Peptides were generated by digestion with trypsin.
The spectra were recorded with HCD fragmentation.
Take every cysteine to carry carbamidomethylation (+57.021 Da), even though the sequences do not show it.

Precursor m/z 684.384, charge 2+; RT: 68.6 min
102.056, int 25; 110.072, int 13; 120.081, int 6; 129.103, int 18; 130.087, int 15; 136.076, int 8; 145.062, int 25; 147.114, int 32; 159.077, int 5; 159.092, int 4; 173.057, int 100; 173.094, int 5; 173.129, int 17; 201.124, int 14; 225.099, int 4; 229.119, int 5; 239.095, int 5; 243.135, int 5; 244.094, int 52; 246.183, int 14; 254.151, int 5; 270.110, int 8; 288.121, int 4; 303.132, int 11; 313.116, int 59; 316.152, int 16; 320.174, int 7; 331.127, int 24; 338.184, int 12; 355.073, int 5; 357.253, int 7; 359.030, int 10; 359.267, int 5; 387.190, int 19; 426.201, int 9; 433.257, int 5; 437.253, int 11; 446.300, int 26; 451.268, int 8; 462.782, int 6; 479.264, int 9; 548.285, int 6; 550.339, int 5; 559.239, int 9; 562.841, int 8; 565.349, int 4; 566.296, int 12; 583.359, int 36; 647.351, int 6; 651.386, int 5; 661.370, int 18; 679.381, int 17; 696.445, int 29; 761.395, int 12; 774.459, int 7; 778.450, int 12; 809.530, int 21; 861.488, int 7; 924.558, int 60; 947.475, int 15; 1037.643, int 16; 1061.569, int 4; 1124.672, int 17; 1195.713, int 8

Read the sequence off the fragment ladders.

Neutral precursor mass: 1366.753 Da, from m/z 684.384 at charge 2+.

Here is the y series, read from the C-terminus and starting from water plus a proton (19.018):
y1 147.114: +128.096 = K
y2 246.183: +99.069 = V
y3 359.267: +113.084 = L/I
y4 446.300: +87.033 = S
y5 583.359: +137.059 = H
y6 696.445: +113.086 = L/I
y7 809.530: +113.085 = L/I
y8 924.558: +115.028 = D
y9 1037.643: +113.085 = L/I
y10 1124.672: +87.029 = S
y11 1195.713: +71.041 = A
Whole peptide (MH+) minus the last y ion: 172.05 = perhaps D + G (order unknown)

b-ion ladder, read starting at the N-terminus, from a single proton (1.007):
b 173.057: +172.050 = perhaps D + G (order unknown)
b 244.094: +71.037 = A
b 331.127: +87.033 = S
b 559.239: +228.112 = perhaps D + L/I, or E + V, or M + P (order unknown)

Partial sequence: [172.050]ASLDLLHSLVK. L is written for L/I.

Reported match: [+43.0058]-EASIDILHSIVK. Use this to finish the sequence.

- [+43.0058]-E: calculated 172.048, observed 172.050
The whole peptide comes to 1366.746 Da, against 1366.753 measured.

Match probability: 99%
Peak assignments:
102.06,imm(E)
110.07,imm(H)
129.10,y1-H2O
130.09,y1-NH3
145.06,a1
147.11,y1
159.08,AS internal
173.06,b1
173.13,SI-CO internal
201.12,SI internal
225.10,HS internal
229.12,ID internal
244.09,b2
246.18,y2
303.13,a3
313.12,b3-H2O
316.15,SID internal
320.17,LHS-H2O internal
331.13,b3
338.18,LHS internal
359.27,y3
387.19,ASID internal
426.20,b4-H2O
437.25,HSIV internal
446.30,y4
451.27,ILHS internal
462.78,y8^2
479.26,DILH internal
559.24,b5
562.84,y10^2
565.35,y5-H2O
583.36,y5
696.45,y6
809.53,y7
924.56,y8
1037.64,y9
1124.67,y10
1195.71,y11